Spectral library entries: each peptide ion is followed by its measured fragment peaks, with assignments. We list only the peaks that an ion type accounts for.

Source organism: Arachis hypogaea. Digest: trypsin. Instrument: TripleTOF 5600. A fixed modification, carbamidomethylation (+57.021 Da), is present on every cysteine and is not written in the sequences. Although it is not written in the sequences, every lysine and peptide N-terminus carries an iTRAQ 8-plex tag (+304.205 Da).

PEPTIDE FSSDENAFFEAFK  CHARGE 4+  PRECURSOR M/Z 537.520
(451.322,100) y1
(452.280,56) b1
(598.383,36) y2
(305.213,34) intact tag
(521.298,20) b2-H2O
(669.426,14) y3
(598.360,12) a3
(424.290,11) a1
(608.341,11) b3-H2O
(798.463,10) y4
(741.373,9) b4
Confidence: 99%